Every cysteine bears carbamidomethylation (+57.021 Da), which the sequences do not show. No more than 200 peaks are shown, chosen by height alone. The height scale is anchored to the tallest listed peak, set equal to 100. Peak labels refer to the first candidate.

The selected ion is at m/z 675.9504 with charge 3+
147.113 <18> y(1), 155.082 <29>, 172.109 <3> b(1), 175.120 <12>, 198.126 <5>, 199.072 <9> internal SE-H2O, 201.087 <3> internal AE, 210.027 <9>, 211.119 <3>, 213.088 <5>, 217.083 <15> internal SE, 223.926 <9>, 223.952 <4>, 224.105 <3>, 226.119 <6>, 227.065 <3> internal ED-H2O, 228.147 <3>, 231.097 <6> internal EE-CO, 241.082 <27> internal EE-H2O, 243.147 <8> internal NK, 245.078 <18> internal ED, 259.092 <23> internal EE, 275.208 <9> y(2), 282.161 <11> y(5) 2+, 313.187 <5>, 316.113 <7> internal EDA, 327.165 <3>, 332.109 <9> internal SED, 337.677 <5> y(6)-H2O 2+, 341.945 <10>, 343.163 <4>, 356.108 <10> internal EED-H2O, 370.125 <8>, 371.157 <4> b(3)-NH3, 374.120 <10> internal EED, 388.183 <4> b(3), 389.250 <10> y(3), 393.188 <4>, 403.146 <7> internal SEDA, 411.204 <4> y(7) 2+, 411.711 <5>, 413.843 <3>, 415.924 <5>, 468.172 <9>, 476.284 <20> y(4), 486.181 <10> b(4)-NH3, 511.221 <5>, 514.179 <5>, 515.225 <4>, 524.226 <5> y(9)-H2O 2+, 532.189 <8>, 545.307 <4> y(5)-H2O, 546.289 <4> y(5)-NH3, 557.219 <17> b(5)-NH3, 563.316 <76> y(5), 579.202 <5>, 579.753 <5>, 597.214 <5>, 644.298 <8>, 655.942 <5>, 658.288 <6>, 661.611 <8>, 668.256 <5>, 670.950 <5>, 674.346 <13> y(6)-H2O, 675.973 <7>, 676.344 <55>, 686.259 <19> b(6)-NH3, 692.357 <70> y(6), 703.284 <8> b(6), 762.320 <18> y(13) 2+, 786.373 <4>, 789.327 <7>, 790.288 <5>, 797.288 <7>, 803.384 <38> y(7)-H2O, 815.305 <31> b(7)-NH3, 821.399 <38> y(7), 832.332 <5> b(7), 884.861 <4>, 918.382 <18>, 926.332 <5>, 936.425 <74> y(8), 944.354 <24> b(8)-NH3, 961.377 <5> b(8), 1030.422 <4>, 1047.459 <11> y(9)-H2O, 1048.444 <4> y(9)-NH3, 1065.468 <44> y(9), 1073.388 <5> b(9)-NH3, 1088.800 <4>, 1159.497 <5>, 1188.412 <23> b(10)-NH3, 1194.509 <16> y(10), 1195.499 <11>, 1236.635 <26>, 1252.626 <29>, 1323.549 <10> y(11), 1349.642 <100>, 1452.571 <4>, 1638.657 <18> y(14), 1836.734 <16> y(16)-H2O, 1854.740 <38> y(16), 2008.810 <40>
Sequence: (carb)-KSEDAEEEEDEESSNKK, highly likely
Theoretical neutral mass: 2024.8294 Da | From protein: Nuclear localization sequence-binding protein (NSR1, P27476) | Residues: 142-158 | Organism: Saccharomyces cerevisiae | Observed mass: 2024.829 Da

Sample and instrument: Organisms in this study: Chlamydomonas reinhardtii and Saccharomyces cerevisiae. Sample conditions: material: cell lysate; medium: full medium with 2% glucose; extract: GFP-Trap co-immunoprecipitation, on-bead tryptic digest. The protease used was trypsin. Tandem mass spectra were obtained on Q Exactive HF. Peaks come from MaxQuant's processed lists, in which most multiply charged fragments are given as 1+.